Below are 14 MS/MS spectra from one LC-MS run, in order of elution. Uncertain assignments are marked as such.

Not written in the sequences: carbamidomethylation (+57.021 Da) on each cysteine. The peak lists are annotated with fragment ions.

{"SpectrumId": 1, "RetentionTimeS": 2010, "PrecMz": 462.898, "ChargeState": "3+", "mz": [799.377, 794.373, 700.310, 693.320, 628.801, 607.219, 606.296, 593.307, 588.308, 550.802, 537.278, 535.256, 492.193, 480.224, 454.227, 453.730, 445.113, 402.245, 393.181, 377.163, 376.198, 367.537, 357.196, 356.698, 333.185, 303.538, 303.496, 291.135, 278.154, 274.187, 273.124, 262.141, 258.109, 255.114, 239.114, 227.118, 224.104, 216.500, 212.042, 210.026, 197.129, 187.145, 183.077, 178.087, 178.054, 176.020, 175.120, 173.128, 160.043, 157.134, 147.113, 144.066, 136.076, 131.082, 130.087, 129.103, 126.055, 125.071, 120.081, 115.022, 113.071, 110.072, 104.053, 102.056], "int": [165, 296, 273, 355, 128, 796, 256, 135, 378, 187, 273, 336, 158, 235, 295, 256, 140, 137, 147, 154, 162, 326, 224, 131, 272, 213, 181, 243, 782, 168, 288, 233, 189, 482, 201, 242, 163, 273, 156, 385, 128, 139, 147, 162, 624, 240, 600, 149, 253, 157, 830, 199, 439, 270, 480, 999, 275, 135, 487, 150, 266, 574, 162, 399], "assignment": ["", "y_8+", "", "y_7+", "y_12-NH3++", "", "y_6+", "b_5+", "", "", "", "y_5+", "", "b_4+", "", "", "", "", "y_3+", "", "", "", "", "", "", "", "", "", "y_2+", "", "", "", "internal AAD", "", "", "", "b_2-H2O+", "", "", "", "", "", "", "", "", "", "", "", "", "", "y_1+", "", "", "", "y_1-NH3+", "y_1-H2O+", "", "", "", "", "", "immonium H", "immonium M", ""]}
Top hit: (ac)-AQTHLTSAAADMK (prob. 80%)

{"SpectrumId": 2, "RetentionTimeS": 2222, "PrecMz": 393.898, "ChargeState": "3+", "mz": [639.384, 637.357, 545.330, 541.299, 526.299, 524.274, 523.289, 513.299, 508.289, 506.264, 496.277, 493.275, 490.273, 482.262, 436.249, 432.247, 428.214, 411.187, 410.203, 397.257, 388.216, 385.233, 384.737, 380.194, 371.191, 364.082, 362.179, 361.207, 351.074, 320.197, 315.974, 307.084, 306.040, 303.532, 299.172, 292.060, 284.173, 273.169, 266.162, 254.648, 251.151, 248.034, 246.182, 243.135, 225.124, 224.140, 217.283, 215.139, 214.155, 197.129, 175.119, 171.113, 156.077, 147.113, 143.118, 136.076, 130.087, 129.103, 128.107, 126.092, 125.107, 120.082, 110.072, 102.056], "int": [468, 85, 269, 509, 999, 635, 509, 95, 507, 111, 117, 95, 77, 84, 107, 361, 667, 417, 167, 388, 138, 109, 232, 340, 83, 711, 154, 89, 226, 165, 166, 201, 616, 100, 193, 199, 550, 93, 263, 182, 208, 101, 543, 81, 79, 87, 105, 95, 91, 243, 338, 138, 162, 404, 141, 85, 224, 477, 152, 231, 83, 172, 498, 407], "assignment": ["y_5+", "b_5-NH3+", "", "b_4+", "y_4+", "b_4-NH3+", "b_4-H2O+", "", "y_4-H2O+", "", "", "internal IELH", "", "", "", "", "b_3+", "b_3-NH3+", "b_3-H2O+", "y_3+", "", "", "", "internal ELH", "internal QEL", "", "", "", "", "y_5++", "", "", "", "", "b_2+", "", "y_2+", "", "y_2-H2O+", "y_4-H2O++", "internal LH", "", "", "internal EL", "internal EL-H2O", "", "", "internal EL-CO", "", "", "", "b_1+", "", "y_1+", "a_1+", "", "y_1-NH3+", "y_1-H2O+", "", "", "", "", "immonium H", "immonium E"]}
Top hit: (ac)-KQELIELHK (prob. 90%)
Monoisotopic mass: 1178.6659 Da
Share of listed intensity explained: 60%
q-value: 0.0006

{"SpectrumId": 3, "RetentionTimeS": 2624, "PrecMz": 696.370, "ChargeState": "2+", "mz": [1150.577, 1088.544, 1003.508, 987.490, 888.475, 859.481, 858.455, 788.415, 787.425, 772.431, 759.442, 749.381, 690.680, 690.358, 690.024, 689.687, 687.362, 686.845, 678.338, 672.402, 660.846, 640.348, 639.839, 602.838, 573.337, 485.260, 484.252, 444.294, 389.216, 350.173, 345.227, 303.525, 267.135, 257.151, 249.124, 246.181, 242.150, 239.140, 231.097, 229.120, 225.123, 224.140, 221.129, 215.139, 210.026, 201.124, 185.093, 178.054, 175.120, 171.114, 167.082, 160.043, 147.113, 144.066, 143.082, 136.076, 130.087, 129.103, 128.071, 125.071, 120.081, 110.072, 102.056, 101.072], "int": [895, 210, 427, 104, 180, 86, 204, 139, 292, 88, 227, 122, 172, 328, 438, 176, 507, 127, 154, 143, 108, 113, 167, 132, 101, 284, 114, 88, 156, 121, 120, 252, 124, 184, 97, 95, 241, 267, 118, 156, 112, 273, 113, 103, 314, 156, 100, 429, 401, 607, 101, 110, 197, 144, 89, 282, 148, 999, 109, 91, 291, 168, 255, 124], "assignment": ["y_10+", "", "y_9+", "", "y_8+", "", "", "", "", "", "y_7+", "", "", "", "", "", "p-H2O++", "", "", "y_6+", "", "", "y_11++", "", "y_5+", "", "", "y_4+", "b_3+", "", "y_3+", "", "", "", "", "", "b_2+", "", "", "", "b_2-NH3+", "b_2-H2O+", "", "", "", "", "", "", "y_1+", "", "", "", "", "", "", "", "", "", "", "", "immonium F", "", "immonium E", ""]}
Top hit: (ac)-AKFDESVEVAVR (prob. 85%)
Monoisotopic mass: 1390.7092 Da
Share of listed intensity explained: 33%
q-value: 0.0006

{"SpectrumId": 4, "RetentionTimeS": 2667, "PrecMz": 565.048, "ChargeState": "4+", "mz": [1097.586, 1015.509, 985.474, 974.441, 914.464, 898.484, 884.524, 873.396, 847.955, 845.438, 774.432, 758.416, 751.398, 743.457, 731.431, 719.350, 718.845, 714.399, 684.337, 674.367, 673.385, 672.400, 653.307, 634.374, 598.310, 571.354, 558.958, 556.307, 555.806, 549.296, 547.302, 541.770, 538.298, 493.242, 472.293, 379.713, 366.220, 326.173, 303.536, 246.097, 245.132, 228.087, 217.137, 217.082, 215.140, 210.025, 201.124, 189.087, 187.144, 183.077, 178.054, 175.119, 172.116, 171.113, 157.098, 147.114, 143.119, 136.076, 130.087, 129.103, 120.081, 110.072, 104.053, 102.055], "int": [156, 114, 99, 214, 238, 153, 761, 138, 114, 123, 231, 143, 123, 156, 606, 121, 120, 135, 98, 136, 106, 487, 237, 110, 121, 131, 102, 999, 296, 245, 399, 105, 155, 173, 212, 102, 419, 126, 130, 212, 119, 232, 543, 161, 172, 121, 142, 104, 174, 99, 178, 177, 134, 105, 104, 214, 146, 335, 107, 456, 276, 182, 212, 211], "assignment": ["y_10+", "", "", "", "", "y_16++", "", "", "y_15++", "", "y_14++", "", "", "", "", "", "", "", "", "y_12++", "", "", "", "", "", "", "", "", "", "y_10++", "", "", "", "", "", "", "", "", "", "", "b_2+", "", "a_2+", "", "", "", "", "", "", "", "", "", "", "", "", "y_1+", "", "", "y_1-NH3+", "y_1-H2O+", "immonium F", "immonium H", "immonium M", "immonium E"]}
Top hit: MLSETFTVIHPSGFHARPTK via the M+1 peak (prob. 90%)
Monoisotopic mass: 2255.1521 Da
Share of listed intensity explained: 25%
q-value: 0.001

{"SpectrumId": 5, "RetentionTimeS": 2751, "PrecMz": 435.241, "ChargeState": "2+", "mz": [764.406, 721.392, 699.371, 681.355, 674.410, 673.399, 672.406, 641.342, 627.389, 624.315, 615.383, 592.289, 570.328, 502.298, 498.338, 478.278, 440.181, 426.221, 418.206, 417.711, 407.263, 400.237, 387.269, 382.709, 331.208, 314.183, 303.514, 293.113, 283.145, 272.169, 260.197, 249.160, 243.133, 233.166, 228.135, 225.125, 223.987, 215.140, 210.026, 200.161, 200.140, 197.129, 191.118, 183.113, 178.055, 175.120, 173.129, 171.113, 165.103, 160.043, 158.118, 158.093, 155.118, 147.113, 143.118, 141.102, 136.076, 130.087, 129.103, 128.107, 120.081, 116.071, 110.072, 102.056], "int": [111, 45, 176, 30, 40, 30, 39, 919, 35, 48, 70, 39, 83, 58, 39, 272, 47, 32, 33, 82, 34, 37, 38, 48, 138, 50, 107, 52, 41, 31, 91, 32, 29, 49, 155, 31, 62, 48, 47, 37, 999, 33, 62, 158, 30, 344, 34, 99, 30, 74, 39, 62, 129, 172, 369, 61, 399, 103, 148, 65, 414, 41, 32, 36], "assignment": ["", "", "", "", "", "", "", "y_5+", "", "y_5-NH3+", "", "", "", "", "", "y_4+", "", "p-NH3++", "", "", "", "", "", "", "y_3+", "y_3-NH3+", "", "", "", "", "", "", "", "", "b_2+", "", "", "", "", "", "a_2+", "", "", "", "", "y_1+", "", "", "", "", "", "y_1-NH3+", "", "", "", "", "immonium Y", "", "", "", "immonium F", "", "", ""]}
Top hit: NIYFGVR via the M+1 peak (prob. 90%)
Monoisotopic mass: 867.4603 Da
Share of listed intensity explained: 52%
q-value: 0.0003

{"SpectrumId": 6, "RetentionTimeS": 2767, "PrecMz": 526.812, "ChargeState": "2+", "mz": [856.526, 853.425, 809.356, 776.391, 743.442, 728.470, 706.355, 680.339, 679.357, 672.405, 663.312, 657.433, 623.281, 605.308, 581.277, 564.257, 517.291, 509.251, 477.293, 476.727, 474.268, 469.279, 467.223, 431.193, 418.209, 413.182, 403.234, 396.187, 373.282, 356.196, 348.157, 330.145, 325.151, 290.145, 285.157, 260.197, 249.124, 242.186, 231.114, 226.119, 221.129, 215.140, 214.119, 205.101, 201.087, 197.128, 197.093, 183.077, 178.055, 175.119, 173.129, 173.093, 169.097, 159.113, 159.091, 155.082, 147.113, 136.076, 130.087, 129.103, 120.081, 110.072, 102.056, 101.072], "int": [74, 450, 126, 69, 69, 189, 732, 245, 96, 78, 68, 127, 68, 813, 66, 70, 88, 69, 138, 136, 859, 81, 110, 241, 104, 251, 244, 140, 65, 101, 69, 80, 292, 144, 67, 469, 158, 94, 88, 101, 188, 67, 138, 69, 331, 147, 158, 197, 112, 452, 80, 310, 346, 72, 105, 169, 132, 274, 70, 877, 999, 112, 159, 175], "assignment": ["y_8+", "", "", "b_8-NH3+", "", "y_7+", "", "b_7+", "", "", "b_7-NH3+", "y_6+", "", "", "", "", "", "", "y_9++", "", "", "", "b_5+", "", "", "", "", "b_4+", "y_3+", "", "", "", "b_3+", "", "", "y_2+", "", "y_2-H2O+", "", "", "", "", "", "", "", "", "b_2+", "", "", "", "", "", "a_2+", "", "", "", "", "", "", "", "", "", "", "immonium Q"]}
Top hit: (ac)-GPQAANVIKI (prob. 85%)
Monoisotopic mass: 1051.6026 Da
Share of listed intensity explained: 21%
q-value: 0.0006

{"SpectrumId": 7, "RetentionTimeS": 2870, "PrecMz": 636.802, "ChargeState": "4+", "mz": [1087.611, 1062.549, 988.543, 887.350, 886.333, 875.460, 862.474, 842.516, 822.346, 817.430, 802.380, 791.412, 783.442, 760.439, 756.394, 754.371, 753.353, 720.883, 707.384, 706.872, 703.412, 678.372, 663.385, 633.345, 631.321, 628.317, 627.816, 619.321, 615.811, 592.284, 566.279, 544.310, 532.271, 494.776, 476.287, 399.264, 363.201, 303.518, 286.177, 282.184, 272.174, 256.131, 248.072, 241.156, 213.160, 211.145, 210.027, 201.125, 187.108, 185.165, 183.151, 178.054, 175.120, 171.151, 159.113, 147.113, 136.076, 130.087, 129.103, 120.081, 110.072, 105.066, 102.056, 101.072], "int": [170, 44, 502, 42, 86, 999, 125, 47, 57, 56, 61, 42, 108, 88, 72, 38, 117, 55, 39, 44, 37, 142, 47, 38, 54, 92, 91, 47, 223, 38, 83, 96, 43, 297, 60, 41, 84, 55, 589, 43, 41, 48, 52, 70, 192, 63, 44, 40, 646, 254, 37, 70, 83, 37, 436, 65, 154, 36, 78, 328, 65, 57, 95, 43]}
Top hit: unassigned

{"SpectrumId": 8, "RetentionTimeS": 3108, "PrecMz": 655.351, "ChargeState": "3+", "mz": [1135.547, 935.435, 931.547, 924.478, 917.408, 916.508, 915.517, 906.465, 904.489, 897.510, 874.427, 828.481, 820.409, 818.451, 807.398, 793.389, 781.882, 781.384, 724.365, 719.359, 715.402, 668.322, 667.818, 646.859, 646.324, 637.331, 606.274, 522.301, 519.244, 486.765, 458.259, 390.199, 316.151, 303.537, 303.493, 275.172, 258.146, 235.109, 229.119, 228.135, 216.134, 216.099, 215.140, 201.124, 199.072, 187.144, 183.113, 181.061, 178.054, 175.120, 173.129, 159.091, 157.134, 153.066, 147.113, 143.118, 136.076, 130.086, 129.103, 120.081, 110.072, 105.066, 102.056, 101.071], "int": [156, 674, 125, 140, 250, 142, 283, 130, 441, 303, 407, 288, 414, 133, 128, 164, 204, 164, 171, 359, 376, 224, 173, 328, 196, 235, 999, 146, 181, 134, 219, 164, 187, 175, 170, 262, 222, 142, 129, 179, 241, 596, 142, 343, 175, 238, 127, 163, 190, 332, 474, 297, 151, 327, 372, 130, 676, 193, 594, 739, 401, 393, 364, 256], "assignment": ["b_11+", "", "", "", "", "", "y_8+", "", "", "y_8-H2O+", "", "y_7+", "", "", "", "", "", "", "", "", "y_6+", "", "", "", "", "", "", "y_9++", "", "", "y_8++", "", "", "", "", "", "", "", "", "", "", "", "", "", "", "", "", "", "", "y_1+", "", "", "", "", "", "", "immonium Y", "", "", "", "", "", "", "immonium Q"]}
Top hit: TYPDGTTALQSINVVIDR via the M+1 peak (prob. 50%)

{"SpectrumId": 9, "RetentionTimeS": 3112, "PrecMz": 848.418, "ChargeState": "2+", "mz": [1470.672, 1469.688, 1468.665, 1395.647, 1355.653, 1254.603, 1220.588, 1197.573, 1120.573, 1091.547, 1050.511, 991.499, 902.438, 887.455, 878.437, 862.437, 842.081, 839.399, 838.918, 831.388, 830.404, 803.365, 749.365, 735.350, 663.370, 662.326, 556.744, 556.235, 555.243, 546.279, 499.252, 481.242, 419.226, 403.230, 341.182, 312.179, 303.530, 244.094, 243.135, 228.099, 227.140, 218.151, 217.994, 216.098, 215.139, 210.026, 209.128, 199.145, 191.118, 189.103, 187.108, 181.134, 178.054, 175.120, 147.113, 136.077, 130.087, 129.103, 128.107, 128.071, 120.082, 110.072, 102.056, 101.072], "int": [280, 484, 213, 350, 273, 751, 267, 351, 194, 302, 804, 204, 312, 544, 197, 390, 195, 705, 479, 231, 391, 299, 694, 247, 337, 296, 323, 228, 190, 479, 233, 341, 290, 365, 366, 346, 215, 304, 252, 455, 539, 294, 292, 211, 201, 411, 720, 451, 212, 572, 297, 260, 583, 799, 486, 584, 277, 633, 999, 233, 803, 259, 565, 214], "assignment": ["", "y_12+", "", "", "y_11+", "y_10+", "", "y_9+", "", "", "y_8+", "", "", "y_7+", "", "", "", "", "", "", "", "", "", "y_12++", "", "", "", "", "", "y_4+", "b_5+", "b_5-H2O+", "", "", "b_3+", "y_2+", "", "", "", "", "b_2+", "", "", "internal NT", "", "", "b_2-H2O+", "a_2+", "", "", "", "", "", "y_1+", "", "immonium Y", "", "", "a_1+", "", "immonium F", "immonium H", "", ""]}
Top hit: (ac)-LANTGFYNNLSFHR (prob. 85%)
Monoisotopic mass: 1694.8165 Da
Share of listed intensity explained: 42%
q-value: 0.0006

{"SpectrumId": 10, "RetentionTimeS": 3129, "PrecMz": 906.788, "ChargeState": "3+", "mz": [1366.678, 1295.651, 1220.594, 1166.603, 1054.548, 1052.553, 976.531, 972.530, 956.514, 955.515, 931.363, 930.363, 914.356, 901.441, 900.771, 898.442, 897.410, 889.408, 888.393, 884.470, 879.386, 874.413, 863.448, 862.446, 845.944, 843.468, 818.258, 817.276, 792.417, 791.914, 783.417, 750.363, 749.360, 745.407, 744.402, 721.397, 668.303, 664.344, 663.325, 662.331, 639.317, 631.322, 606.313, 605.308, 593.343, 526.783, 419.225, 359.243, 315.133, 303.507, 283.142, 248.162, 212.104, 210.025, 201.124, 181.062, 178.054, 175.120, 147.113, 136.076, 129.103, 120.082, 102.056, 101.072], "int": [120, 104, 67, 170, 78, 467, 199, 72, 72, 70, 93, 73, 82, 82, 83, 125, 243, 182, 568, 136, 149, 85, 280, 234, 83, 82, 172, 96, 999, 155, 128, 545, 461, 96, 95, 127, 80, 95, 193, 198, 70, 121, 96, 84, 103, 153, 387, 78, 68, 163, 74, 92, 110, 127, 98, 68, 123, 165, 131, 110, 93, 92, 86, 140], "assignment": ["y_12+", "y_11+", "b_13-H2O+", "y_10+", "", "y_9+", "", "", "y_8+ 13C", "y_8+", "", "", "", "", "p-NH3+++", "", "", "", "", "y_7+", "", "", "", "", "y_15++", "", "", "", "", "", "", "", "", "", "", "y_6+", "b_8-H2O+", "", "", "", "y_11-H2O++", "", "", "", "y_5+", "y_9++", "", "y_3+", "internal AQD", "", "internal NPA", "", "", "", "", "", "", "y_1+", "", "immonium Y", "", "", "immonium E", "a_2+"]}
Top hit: GAQDAATALNNPNLAENPAYQYAAIR via the M+1 peak (prob. 85%)
Monoisotopic mass: 2716.3205 Da
Share of listed intensity explained: 26%
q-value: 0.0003

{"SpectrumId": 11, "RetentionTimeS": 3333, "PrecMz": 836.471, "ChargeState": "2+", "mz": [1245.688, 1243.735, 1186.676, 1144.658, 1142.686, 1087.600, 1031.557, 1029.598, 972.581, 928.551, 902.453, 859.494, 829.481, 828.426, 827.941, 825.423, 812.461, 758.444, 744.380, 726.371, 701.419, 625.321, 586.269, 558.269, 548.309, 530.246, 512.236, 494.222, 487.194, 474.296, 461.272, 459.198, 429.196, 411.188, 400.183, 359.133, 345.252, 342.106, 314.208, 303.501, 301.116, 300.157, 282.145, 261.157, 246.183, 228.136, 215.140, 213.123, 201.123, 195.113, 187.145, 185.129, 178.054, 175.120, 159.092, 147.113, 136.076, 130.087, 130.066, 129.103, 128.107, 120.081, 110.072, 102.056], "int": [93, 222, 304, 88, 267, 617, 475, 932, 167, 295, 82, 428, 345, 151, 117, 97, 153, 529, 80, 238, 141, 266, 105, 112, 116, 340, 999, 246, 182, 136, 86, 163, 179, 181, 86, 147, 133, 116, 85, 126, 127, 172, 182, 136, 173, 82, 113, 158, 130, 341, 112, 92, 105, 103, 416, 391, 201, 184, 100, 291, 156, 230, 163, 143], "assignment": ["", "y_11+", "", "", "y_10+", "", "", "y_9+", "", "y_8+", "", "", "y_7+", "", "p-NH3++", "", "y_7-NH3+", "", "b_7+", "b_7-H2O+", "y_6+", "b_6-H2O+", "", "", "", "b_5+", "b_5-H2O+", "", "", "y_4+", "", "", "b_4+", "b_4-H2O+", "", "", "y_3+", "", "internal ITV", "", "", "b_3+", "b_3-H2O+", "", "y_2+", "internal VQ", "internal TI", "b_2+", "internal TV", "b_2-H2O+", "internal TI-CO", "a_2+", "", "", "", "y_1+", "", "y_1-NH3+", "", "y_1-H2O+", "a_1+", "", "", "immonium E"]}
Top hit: (ac)-LGSETITVQNLEVVK (prob. 85%)
Monoisotopic mass: 1670.9091 Da
Share of listed intensity explained: 56%
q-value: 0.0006

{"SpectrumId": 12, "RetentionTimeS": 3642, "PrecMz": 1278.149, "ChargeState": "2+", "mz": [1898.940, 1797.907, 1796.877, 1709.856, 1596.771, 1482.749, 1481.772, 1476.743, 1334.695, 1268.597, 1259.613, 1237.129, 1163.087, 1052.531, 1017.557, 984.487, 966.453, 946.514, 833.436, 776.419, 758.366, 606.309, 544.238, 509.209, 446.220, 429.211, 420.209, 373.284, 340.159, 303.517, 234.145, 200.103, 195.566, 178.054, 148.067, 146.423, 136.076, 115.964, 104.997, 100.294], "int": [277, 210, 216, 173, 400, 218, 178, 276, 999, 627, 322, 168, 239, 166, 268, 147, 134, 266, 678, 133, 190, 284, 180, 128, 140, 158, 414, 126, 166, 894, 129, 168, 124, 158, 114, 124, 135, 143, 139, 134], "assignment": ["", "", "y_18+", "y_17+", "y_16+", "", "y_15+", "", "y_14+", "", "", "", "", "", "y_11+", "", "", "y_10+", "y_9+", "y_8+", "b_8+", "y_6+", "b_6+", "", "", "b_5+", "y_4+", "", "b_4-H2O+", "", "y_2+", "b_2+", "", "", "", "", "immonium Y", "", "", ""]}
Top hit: AQSAADLTSLDFPGYAIGGLSVGESK via the M+1 peak (prob. 99%)
Monoisotopic mass: 2553.2599 Da
Share of listed intensity explained: 51%
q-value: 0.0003

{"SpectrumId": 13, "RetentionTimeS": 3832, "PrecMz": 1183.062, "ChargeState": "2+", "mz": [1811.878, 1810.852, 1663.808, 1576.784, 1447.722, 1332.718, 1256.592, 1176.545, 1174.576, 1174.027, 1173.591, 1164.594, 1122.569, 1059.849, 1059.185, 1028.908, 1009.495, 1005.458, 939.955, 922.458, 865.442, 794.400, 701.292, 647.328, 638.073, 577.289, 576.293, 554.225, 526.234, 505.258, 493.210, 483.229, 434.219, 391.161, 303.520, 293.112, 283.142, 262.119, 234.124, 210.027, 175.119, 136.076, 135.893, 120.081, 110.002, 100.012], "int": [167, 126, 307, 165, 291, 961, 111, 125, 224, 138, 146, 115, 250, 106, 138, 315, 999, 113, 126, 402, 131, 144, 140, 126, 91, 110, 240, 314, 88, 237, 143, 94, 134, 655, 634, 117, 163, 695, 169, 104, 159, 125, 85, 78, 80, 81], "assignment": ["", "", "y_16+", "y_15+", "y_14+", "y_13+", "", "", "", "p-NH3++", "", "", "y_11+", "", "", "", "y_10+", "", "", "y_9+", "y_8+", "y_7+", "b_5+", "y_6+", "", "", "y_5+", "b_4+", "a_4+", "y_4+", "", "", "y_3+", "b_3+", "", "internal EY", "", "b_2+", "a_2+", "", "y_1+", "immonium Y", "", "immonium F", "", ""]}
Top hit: NFEYFSEDPLISGAFAAACVR via the M+1 peak (prob. 99%)
Monoisotopic mass: 2363.0892 Da
Share of listed intensity explained: 68%
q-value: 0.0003

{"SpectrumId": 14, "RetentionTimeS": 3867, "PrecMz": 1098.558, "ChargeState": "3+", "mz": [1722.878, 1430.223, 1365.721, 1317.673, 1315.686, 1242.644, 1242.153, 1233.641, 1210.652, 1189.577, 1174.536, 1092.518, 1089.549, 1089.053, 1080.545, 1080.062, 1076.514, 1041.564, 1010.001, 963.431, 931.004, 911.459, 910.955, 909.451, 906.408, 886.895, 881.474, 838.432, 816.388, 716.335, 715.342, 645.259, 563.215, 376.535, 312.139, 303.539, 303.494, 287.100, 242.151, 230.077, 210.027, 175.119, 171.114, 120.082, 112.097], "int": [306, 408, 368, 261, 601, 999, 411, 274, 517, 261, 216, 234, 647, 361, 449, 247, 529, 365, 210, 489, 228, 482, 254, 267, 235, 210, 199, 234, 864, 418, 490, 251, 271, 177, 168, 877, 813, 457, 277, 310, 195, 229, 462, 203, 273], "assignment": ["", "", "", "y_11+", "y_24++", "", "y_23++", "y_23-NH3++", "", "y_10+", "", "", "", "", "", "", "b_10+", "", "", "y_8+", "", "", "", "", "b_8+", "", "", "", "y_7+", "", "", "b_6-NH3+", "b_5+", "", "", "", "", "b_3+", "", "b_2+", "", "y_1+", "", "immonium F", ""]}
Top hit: NDGFEVFPVAEAVSKADVVQILM(ox)PDETQAR via the M+2 peak (prob. 90%)
Monoisotopic mass: 3290.6129 Da
Share of listed intensity explained: 33%
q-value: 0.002

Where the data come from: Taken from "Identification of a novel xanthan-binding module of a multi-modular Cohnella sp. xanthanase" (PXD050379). Origin (species): Cohnella sp. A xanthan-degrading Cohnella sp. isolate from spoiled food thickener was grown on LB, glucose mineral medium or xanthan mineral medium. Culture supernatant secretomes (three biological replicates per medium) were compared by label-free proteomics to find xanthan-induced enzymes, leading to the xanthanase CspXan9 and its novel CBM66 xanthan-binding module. Sample details: strain: 56 VKM B-36720; genome: JAZDQE000000000; material: culture supernatant (secretome); extract: in-gel tryptic digest. Protein cleavage by trypsin. The spectra come from Q Exactive HF, and fragmentation was by HCD.